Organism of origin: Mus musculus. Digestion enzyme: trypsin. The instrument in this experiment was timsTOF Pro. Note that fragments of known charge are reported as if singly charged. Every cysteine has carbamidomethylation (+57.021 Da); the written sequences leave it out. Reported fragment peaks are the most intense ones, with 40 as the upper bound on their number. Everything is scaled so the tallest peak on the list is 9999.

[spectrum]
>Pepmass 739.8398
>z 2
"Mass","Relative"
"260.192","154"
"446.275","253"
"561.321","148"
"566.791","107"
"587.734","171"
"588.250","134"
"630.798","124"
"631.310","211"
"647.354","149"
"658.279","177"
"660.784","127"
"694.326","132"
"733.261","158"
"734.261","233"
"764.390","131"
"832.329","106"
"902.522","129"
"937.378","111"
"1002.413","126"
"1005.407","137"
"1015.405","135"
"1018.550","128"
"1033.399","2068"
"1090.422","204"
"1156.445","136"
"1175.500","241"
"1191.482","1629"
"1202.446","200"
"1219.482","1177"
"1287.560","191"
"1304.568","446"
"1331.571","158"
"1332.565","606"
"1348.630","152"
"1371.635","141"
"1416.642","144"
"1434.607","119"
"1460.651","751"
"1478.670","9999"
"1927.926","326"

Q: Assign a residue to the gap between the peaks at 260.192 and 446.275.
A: A residue mass of 186.079, that of tryptophan (W), matches the observed gap of 186.083.

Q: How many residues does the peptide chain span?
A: Residue count: 12.

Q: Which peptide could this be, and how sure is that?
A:
1. GCEDDRVSNWLK	confident

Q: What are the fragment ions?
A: prec = 1478.670 | b9 = 1033.399 | a10 = 1191.482 | b10 = 1219.482 | b11 = 1332.565 | a11 = 1304.568 | y3 = 446.275 | y10++ = 631.310 | b10-NH3 = 1202.446 | b11-NH3++ = 658.279 | b6 = 733.261 | y2 = 260.192 | y5 = 647.354 | a9 = 1005.407 | b9-H2O = 1015.405 | y7 = 902.522 | y9++ = 566.791 | b7 = 832.329

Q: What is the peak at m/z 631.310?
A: Identity of m/z 631.310: y10++ - the last 10 residues (EDDRVSNWLK), charge 2+.

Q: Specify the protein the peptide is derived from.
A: Acrosin-binding protein (Acrbp, Q3V140), residues 447 to 458.

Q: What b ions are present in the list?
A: b6, b7, b9, b10 and b11.

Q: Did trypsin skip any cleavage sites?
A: 1: after R6.